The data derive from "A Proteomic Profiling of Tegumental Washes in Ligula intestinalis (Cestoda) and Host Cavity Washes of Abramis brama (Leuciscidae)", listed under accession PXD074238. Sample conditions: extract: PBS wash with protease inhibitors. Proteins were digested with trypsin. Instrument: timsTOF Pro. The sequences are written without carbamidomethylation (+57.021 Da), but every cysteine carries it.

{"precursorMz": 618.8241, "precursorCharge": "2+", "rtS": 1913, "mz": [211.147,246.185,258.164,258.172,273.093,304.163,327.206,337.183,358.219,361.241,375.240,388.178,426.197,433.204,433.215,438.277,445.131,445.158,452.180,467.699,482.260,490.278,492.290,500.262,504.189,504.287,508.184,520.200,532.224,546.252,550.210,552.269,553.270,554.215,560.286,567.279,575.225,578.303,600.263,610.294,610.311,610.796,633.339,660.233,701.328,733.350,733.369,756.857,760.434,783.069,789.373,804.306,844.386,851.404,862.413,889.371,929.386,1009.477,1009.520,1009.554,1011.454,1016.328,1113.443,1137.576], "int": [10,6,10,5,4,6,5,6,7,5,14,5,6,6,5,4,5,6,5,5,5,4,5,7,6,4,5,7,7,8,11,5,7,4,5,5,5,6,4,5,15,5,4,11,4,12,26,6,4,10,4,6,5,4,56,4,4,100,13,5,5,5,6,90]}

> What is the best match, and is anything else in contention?
VKFENEMAIR (confidence 0.98)

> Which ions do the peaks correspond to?
211.15 -> b2-NH3; 375.24 -> b3; 490.28 -> y4; 504.29 -> b4; 560.29 -> y9-H2O 2+; 610.31 -> p-NH3 2+; 733.37 -> y6; 862.41 -> y7; 1009.48 -> y8; 1137.58 -> y9

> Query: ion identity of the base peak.
At m/z 1009.477 the ion is y8, which denotes the last 8 residues (FENEMAIR), charge 1+.